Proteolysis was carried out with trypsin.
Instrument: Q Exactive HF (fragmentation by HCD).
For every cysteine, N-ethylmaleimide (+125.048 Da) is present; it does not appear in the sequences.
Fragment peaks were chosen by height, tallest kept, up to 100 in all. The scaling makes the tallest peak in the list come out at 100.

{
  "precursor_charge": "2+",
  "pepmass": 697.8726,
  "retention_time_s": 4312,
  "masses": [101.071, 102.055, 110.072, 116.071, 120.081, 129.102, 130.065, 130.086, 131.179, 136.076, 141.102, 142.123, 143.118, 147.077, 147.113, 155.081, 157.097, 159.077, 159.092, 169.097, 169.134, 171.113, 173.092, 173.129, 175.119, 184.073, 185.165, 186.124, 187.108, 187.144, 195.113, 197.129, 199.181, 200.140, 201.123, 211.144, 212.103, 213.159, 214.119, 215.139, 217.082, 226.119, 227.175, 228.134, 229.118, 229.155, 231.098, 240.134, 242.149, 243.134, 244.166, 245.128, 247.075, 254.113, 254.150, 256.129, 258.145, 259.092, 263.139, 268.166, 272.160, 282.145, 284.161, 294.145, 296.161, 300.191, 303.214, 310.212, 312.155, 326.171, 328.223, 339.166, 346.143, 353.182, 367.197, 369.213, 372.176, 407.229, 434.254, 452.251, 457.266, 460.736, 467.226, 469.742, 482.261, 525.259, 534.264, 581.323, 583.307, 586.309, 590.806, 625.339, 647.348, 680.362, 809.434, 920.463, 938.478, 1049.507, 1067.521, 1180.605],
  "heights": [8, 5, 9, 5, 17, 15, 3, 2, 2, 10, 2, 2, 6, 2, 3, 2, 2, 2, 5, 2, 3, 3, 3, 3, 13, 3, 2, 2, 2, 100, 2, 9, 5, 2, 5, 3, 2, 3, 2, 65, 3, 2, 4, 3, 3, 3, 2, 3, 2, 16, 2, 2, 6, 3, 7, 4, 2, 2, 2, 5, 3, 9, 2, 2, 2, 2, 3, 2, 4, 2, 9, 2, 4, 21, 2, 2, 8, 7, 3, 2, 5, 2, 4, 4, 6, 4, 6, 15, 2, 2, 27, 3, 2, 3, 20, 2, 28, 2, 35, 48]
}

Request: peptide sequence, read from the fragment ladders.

The precursor m/z of 697.8726 at charge 2+ translates to a neutral mass of 1393.731 Da.

Beginning at water plus a proton (19.018), read the y ions from the C-terminus:
y1 175.119: +156.101 = R
y2 303.214: +128.095 = K
y3 434.254: +131.040 = M
y4 581.323: +147.069 = F
y6 809.434: +228.111 = possibly D + L/I, or E + V, or M + P (order not shown)
y7 938.478: +129.044 = E
y8 1067.521: +129.043 = E
y9 1180.605: +113.084 = L/I
Difference between MH+ and the last y ion: 214.13 = possibly L/I + T (order not shown)

b ladder, starting at 1.007 for a proton, read from the N-terminus:
b2 215.139: +214.132 = possibly L/I + T (order not shown)
b3 328.223: +113.084 = L/I
b4 457.266: +129.043 = E
b5 586.309: +129.043 = E

Reading, N- to C-terminus: [gap 214.132]LEE[gap 228.111]FMKR (unresolved stretches are given as masses). L stands for leucine or isoleucine, which have the same mass.

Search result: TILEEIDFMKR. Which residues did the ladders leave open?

The gap of 214.132 is TI, calculated 214.132.
The gap of 228.111 is ID, calculated 228.111.
The whole peptide comes to 1393.728 Da, against 1393.731 measured.

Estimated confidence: confident
Fragment ions:
175.119 → y1 +R
303.214 → y2 +K
434.254 → y3 +M
581.323 → y4 +F
809.434 → y6 +ID
938.478 → y7 +E
469.742 → y7^2
1067.521 → y8 +E
534.264 → y8^2
1180.605 → y9 +L
590.806 → y9^2
647.348 → y10^2 +I
215.139 → b2 +TI
328.223 → b3 +L
457.266 → b4 +E
586.309 → b5 +E
920.463 → y7-H2O
460.736 → y7-H2O^2
1049.507 → y8-H2O
525.259 → y8-H2O^2
197.129 → b2-H2O
310.212 → b3-H2O
187.144 → a2
199.181 → int IL-CO
201.123 → int ID-CO
227.175 → int IL
229.118 → int ID
231.098 → int EE-CO
243.134 → int LE
259.092 → int EE
372.176 → int LEE
102.055 → imm. E
120.081 → imm. F